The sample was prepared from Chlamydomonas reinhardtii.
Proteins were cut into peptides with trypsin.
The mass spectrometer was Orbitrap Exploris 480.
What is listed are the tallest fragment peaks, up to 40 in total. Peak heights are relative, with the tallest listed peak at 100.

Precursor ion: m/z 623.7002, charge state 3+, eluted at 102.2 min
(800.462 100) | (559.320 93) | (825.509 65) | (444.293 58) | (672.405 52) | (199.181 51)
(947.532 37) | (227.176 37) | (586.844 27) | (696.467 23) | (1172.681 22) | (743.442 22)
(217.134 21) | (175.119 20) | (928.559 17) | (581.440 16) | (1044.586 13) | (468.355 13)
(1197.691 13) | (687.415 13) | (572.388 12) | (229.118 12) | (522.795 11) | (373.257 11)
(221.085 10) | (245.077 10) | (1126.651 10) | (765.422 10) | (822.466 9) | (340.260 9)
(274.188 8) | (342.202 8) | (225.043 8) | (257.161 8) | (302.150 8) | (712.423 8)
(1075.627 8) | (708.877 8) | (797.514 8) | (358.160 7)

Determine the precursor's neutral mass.
Taking the proton mass 1.00728 off the m/z and then multiplying by 3 gives 1868.079 Da.

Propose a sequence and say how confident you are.
LLLLDEPFGALDAVVRK
Chance of being right: 0.99
Alternatives: -

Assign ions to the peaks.
572.388 [y5], 687.415 [y6 +D], 928.559 [y9 +GAL], 1075.627 [y10 +F], 1172.681 [y11 +P], 586.844 [y11^2+], 708.877 [y13^2+ +DE], 765.422 [y14^2+ +L], 227.176 [b2 +LL], 340.260 [b3 +L], 199.181 [a2], 302.150 [int(PFG)], 342.202 [int(LLD)], 358.160 [int(LDE)]

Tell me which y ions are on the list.
y5, y6, y9, y10, y11, y13 and y14.

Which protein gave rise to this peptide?
Chloroplast ATP-binding protein (Sabc, Q6QJE1), residues 265 to 281; it is shared, with other genes numbering 1.

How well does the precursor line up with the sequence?
Theoretical m/z = 623.6997, thus error = +0.9 ppm.

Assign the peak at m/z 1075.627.
For m/z 1075.627, the assignment is y10: the last 10 residues (FGALDAVVRK), charge 1+.